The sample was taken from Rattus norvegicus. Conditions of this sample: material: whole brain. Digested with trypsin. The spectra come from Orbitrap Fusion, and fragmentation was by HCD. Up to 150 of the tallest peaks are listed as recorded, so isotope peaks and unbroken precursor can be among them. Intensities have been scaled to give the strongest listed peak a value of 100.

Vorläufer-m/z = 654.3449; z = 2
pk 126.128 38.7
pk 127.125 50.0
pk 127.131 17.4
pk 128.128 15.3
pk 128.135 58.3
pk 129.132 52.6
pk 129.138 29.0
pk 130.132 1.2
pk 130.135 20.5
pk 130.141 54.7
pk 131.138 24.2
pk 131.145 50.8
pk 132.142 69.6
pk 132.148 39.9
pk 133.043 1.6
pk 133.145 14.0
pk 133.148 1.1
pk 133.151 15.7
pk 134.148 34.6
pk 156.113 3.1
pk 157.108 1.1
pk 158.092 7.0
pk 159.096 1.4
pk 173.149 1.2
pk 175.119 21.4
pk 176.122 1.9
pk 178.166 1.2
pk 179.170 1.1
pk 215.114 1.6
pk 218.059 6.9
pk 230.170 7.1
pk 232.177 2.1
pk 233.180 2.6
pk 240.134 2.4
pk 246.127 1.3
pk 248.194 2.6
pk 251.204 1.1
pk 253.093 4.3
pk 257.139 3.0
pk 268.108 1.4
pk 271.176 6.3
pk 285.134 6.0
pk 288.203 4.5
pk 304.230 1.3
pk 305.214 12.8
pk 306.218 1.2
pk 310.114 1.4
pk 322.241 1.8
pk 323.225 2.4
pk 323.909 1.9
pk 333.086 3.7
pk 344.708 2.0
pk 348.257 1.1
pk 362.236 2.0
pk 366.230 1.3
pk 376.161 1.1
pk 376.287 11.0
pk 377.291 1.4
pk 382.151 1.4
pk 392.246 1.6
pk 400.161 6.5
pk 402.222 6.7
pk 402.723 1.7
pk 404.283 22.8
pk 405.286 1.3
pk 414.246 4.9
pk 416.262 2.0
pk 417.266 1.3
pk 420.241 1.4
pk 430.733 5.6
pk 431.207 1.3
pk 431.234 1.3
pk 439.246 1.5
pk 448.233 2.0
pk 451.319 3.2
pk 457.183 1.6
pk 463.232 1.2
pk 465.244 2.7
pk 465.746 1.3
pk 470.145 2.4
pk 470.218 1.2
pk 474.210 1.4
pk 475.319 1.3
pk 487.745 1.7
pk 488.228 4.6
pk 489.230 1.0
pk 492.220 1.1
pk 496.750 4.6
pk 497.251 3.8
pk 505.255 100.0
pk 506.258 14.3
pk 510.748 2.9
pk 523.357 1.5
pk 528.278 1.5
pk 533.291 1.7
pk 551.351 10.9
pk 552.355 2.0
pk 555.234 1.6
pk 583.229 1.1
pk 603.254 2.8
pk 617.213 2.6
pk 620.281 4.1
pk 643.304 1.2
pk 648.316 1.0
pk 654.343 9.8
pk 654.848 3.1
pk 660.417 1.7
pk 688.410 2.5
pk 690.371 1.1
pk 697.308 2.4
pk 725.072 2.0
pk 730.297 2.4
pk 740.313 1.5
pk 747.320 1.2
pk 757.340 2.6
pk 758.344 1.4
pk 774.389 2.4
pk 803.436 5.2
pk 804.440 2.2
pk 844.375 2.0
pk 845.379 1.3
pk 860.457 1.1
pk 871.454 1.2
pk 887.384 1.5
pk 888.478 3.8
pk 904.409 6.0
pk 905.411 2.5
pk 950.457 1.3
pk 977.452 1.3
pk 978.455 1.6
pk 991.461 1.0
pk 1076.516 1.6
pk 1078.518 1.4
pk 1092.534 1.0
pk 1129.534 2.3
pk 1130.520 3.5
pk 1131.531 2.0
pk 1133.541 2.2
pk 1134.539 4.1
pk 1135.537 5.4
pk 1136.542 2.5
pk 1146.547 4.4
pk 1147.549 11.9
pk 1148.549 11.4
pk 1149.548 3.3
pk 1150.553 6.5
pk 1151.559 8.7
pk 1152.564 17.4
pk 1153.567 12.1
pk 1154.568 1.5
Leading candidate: [+304.2071]-VFHDGC[+57.0215]LR - confident
Chemical formula: C51[13C]7H91N15[15N]2O15S
Calculated mass: 1306.6777 Da
Precursor error: -1.9 ppm
Backbone bonds with an ion: 7 of 7
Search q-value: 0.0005
Source protein: PHD finger protein 24 (Phf24, A0A8I6GMB9)
Location: 153-160
Taxon: Rattus norvegicus
Observed mass: 1306.675 Da
Order not fixed by the main ion series: none
Fragment matches:
126.128  reporter ion
127.125  reporter ion
127.131  reporter ion
128.128  reporter ion
128.135  reporter ion
129.132  reporter ion
129.138  reporter ion
130.132  reporter ion
130.135  reporter ion
130.141  reporter ion
131.138  reporter ion
131.145  reporter ion
132.142  reporter ion
132.148  reporter ion
133.043  imm(C(cam))
133.145  reporter ion
133.148  reporter ion
133.151  reporter ion
134.148  reporter ion
157.108  y_1-H2O
158.092  y_1-NH3
159.096  y_1-NH3 iso1
175.119  y_1
176.122  y_1 iso1
218.059  int(GC[+57.0215])
253.093  int(HD)
257.139  int(FH-CO)
271.176  y_2-NH3
285.134  int(FH)
288.203  y_2
305.214  intact tag
306.218  intact tag iso1
310.114  int(HDG)
333.086  int(DGC[+57.0215])
376.287  a_1
377.291  a_1 iso1
400.161  int(FHD)
402.222  b_4²⁺
402.723  b_4²⁺ iso1
404.283  b_1
405.286  b_1 iso1
430.733  b_5²⁺
431.207  y_3-NH3
431.234  b_5²⁺ iso1
448.233  y_3
457.183  int(FHDG)
470.145  int(HDGC[+57.0215])
488.228  y_4-NH3
489.230  y_4-NH3 iso1
505.255  y_4
506.258  y_4 iso1
510.748  b_6²⁺
523.357  a_2
551.351  b_2
552.355  b_2 iso1
603.254  y_5-NH3
620.281  y_5
654.343  precursor²⁺
654.848  precursor²⁺ iso1
660.417  a_3
688.410  b_3
740.313  y_6-NH3
757.340  y_6
758.344  y_6 iso1
803.436  b_4
804.440  b_4 iso1
860.457  b_5
887.384  y_7-NH3
904.409  y_7
905.411  y_7 iso1